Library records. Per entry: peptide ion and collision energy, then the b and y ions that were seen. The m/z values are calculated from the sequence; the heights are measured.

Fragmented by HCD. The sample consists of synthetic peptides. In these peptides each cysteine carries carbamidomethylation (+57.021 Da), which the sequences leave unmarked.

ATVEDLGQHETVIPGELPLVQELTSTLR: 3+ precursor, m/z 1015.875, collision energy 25
175.119 | 4.4 <y1>
288.203 | 2.1 <y2>
389.251 | 4.3 <y3>
476.283 | 8.6 <y4>
577.330 | 10.3 <y5>
591.275 | 7.1 <b11++>
628.864 | 55.7 <y11++>
640.810 | 8.0 <b12++>
685.406 | 8.6 <y12++>
690.414 | 7.8 <y6>
697.352 | 7.8 <b13++>
745.878 | 3.3 <b14++>
819.457 | 12.6 <y7>
826.965 | 100.0 <y15++>
838.910 | 14.0 <b16++>
883.507 | 13.5 <y16++>
895.452 | 9.4 <b17++>
947.516 | 24.9 <y8>
1046.584 | 11.0 <y9>
1050.055 | 4.2 <b20++>
1159.668 | 3.7 <y10>
1181.543 | 5.7 <b11>
1256.721 | 73.6 <y11>
1280.612 | 26.9 <b12>
1369.805 | 7.8 <y12>
1393.696 | 84.5 <b13>
1652.922 | 22.0 <y15>
1676.813 | 4.5 <b16>
1789.897 | 10.0 <b17>

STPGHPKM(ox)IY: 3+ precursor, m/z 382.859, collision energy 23
182.081 | 5.4 <y1>
189.087 | 19.0 <b2>
295.165 | 1.7 <y2>
334.178 | 2.1 <y5++>
402.707 | 6.3 <y6++>
431.218 | 2.5 <y7++>
442.201 | 1.0 <y3>
479.744 | 100.0 <y8++>
483.247 | 0.4 <b9++>
530.268 | 1.8 <y9++>
570.296 | 0.7 <y4>
667.348 | 9.8 <y5>
804.407 | 0.7 <y6>
861.429 | 1.3 <y7>

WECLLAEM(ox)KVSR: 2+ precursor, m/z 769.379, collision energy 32
175.119 | 19.6 <y1>
262.151 | 23.6 <y2>
316.129 | 64.1 <b2>
361.219 | 13.8 <y3>
475.260 | 3.9 <y8++>
476.160 | 75.0 <b3>
489.314 | 12.6 <y4>
531.802 | 6.0 <y9++>
589.244 | 18.0 <b4>
611.818 | 44.3 <y10++>
636.350 | 19.9 <y5>
676.339 | 18.3 <y11++>
765.392 | 38.9 <y6>
836.429 | 100.0 <y7>
902.408 | 3.9 <b7>
949.514 | 83.0 <y8>
1062.598 | 29.4 <y9>
1222.628 | 51.5 <y10>
1276.606 | 3.2 <b10>
1351.671 | 14.2 <y11>

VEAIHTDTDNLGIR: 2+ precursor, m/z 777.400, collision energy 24
175.119 | 7.0 <y1>
229.118 | 11.5 <b2>
300.155 | 46.9 <b3>
345.224 | 4.3 <y3>
413.239 | 10.9 <b4>
458.309 | 2.0 <y4>
550.298 | 32.2 <b5>
571.283 | 100.0 <y10++>
572.352 | 17.3 <y5>
627.826 | 23.9 <y11++>
651.346 | 12.3 <b6>
663.344 | 56.2 <y12++>
687.378 | 3.8 <y6>
727.865 | 14.0 <y13++>
766.373 | 8.8 <b7>
788.426 | 13.2 <y7>
867.421 | 1.9 <b8>
903.453 | 24.6 <y8>
982.448 | 7.7 <b9>
1004.501 | 53.6 <y9>
1096.491 | 2.0 <b10>
1141.560 | 48.0 <y10>
1209.575 | 3.2 <b11>
1254.644 | 2.5 <y11>
1266.596 | 2.0 <b12>
1325.681 | 3.3 <y12>
1379.680 | 2.5 <b13>